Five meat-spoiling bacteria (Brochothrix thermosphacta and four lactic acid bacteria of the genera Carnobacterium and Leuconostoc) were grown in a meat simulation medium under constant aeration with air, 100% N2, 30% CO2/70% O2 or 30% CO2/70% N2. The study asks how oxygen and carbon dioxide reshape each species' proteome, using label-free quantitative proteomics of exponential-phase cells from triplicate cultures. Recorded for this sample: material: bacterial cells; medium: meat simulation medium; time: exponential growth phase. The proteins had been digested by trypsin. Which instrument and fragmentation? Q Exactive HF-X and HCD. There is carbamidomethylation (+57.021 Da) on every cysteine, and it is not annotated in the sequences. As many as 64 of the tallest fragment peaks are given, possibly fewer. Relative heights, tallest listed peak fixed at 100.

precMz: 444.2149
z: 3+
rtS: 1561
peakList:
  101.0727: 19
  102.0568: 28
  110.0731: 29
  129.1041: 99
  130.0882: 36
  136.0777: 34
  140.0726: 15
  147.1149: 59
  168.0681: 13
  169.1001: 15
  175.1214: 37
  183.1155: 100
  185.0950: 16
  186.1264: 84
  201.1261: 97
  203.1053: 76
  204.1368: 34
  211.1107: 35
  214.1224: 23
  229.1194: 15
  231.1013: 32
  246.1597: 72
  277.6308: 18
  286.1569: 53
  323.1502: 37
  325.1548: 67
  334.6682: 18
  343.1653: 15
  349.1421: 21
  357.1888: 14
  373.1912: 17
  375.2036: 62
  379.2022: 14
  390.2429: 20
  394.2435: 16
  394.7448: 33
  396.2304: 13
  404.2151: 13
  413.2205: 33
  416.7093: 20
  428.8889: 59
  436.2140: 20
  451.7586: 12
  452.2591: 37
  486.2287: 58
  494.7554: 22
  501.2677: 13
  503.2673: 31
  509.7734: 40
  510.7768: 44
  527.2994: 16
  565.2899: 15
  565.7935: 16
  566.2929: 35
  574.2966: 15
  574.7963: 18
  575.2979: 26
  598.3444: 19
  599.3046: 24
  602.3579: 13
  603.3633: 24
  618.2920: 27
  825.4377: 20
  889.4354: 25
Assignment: ANHYLNDQEAR (secure, 99%)
PTMs: none | Calculated monoisotopic mass: 1329.6062 Da | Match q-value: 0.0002 | Taxon: Carnobacterium divergens | Precursor neutral mass: 1329.623 Da
Interpreted peaks: 175.1214 -> y1; 246.1597 -> y2; 375.2036 -> y3; 503.2673 -> y4; 618.2920 -> y5; 323.1502 -> b3; 599.3046 -> b5; 357.1888 -> y3-18; 101.0727 -> imm(Q); 102.0568 -> imm(E); 110.0731 -> imm(H); 136.0777 -> imm(Y)
Probable second peptide in the scan: EVNVGSM(+15.99)AHSVGK (3+), giving 147.1149 -> y1; 204.1368 -> y2; 229.1194 -> b2; 343.1653 -> b3; 390.2429 -> y4; 527.2994 -> y5; 889.4354 -> y9